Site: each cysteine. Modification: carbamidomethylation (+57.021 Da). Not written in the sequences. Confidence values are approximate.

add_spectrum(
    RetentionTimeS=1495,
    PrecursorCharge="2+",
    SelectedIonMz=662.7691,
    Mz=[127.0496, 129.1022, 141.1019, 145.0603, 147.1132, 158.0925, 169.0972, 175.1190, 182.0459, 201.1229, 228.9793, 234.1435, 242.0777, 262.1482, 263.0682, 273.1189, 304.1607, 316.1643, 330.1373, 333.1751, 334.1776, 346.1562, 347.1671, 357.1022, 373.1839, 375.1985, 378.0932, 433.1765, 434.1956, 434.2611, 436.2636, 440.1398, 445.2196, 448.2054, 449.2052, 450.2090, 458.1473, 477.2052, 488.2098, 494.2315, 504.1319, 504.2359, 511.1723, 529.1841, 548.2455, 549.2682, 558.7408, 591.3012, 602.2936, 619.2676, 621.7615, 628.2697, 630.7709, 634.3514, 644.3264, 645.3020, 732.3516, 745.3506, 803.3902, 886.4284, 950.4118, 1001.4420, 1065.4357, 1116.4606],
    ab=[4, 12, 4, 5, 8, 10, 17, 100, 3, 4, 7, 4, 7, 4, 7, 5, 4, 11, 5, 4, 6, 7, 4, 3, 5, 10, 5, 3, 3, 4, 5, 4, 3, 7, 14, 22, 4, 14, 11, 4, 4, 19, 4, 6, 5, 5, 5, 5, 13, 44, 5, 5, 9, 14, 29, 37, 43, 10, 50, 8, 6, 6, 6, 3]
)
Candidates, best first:
* GSN(deam)DM(ox)ALDEAER | 99%
Modified residues: deamidation on N3 and oxidation on M5
Chemical formula: C50H81N15O25S
Theoretical neutral mass: 1323.5249 Da
Bond coverage: 9 of 11
Order taken from the database: G1-S2, N3-D4
Marked peaks: 127.0496 -> b2-H2O, 145.0603 -> b2, 158.0925 -> y1-NH3, 175.1190 -> y1, 242.0777 -> b3-H2O, 263.0682 -> DM(ox) internal, 304.1607 -> y2, 357.1022 -> b4-H2O, 375.1985 -> y3, 378.0932 -> N(deam)DM(ox) internal, 458.1473 -> b5-CH4SO, 504.1319 -> b5-H2O, 504.2359 -> y4, 529.1841 -> b6-CH4SO, 619.2676 -> y5, 630.7709 -> prec-CH4SO 2+, 732.3516 -> y6, 803.3902 -> y7, 886.4284 -> y8-CH4SO, 950.4118 -> y8

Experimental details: The sample: organism: Metallosphaera javensis; material: whole cells; treatment: none (host monoculture). Peptides were generated by digestion with trypsin. MS2 spectra: HCD, acquired on Orbitrap Exploris 480.